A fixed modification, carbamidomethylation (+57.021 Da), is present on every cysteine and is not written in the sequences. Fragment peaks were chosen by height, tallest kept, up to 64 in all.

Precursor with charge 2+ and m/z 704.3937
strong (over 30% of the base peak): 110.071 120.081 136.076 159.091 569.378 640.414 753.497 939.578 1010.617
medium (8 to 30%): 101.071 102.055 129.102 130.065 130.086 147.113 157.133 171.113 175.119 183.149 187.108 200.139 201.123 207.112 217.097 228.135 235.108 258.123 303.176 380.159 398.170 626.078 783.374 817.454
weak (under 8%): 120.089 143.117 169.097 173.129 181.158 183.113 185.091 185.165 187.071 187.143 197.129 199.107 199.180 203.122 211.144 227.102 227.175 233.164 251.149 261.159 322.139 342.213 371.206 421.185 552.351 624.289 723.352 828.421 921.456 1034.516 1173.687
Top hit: FSYAWLAPLLAR - near certain
Modifications: none; Elemental formula: C70H102N16O15; Calculated mass: 1406.7711 Da; Explained intensity: 67%; Bond coverage: 7 of 11; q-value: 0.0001
Peaks accounted for: 120.081 is Imm-F, 136.076 is Imm-Y, 159.091 is Imm-W, 169.097 is int AP, 175.119 is y1, 183.149 is int PL-CO, 199.180 is int LL-CO, 207.112 is a2, 211.144 is int PL, 217.097 is b2-H2O, 227.175 is int LL, 235.108 is b2, 258.123 is int AW, 322.139 is int SYA, 342.213 is y3-NH3, 371.206 is int AWL, 380.159 is b3-H2O, 398.170 is b3, 421.185 is int YAW, 552.351 is y5-NH3, 569.378 is y5, 640.414 is y6, 753.497 is y7, 939.578 is y8, 1010.617 is y9, 1173.687 is y10

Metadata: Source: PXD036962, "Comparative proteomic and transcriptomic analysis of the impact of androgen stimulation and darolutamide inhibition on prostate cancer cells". The origin of the sample is Homo sapiens. Conditions of this sample: strain: VCaP; material: prostate cancer cell line. Digestion: trypsin. Acquisition: HCD on Q Exactive Plus.